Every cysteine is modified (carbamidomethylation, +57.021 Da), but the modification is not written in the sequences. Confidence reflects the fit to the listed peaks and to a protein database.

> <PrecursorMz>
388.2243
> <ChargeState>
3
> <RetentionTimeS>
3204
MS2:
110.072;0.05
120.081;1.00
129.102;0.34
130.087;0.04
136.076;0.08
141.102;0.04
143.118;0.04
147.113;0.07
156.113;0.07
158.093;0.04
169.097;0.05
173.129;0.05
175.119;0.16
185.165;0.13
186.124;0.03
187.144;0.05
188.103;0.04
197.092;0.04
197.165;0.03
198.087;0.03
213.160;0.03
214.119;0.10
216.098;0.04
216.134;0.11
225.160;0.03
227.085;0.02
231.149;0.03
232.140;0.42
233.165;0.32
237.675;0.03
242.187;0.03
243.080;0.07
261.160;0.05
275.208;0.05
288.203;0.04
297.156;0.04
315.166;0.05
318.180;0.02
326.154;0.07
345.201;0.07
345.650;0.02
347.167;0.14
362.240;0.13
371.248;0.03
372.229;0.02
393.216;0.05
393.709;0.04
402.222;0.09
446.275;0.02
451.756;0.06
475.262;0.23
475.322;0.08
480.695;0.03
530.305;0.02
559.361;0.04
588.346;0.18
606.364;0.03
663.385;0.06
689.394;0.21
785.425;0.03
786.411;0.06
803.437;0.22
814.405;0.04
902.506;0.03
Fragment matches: 175.119 y1 +R, 232.140 y2 +G, 347.167 y3 +D, 475.262 y4 +K, 588.346 y5 +L, 689.394 y6 +T, 345.201 y6^2+, 803.437 y7 +N, 402.222 y7^2+, 902.506 y8 +V, 451.756 y8^2+, 261.160 b2 +FI, 158.093 y1-NH3, 785.425 y7-H2O, 786.411 y7-NH3, 393.216 y7-H2O^2+, 393.709 y7-NH3^2+, 233.165 a2, 185.165 internal IV-CO, 186.124 internal VN-CO, 188.103 internal NT-CO, 198.087 internal NT-H2O, 213.160 internal IV, 214.119 internal VN, 216.098 internal NT, 297.156 internal VNT-H2O, 315.166 internal VNT, 120.081 immonium F
First choice: FIVNTLKDGR, high
Modifications: none
Precursor mass error: +0.4 ppm
Share of listed intensity explained: 66%
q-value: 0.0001
Source protein: Replication protein A 70 kDa DNA-binding subunit (Rpa1, Q8VEE4)
Organism: Mus musculus
Observed mass: 1161.651 Da
Stretches of unproven order: F1-I2
Probably mixed in: KLFIGMISKK, 3+, precursor 388.91. Ions: 147.113 y1, 242.187 b2, 275.208 y2, 362.240 y3, 475.322 y4, 559.361 b5, 606.364 y5, 663.385 y6

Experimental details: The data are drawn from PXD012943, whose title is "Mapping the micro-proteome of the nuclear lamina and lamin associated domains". Source organism: Mus musculus. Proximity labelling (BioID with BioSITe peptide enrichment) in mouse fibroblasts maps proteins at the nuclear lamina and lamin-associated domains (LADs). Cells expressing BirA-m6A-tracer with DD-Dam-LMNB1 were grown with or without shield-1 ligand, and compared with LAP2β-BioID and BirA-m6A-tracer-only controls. Nuclei isolated, lysed in urea, trypsin digested, biotinylated peptides enriched with anti-biotin antibody (BioSITe), C18 desalted; nanoLC-MS/MS on Orbitrap Fusion Lumos, 95 min gradient, HCD. Protein digestion was performed with trypsin. These are HCD spectra.